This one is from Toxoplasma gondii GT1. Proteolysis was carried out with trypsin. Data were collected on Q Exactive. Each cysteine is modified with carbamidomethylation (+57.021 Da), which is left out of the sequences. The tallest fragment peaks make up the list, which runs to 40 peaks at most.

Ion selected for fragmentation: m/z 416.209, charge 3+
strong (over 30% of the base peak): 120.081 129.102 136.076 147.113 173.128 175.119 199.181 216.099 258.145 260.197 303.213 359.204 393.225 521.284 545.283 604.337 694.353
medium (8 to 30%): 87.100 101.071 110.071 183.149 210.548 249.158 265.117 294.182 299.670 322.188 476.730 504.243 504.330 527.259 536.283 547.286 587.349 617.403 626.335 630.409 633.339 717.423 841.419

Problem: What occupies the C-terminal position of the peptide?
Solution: Arginine [R].

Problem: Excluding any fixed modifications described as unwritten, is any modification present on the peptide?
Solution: No, none to report.

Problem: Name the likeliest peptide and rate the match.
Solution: LYEFFEDKR
P(correct): 0.99
Also possible: none found

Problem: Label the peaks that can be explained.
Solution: 175.119: y1, 303.213: y2, 547.286: y4, 694.353: y5, 841.419: y6, 476.730: y7-H2O++, 249.158: a2, 120.081: Imm-F, 136.076: Imm-Y

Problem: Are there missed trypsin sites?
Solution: Yes: after K8 (1 in all).

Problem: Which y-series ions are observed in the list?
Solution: y1, y2, y4, y5 and y6.

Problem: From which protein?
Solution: Calcium-dependent protein kinase 1 (TGGT1_305860, A0A125YQG3), residues 139 to 147.